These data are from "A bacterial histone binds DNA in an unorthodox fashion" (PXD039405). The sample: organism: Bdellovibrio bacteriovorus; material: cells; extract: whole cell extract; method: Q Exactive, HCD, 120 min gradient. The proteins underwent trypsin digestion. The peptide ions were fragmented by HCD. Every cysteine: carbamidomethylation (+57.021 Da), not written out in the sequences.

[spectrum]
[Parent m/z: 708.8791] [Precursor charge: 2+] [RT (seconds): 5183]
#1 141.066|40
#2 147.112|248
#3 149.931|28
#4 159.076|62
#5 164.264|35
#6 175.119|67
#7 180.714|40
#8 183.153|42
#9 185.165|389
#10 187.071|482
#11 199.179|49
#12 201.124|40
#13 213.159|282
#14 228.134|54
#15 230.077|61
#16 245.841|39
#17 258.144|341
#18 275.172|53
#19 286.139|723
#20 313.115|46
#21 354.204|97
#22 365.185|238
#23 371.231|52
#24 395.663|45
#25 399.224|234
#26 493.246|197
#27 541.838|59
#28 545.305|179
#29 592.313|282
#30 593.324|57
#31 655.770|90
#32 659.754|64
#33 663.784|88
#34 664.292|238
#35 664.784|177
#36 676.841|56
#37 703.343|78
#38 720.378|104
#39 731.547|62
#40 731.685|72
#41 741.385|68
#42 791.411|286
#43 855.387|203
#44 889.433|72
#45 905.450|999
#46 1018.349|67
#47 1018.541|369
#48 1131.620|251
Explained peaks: {"y1": 147.112, "a2": 159.076, "internal VL-CO": 185.165, "b2": 187.071, "internal VL": 213.159, "internal LN": 228.134, "a3": 258.144, "b3": 286.139, "y3": 365.185, "a4": 371.231, "b4": 399.224, "y4": 493.246, "y5": 592.313, "y6-NH3": 703.343, "y6": 720.378, "y7": 791.411, "y8": 905.450, "y9": 1018.541, "y10": 1131.620}
Best candidate: GEVLLNAQVQSMK (0.99)
Calculated mass: 1415.7442 Da
Precursor mass error: -0.4 ppm
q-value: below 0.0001
Protein: AsmA-like C-terminal domain-containing protein (B9G79_08175, A0A1Z3N7U6)
Protein's organism: Bdellovibrio bacteriovorus
Order taken from the database: G1-E2, S11-M12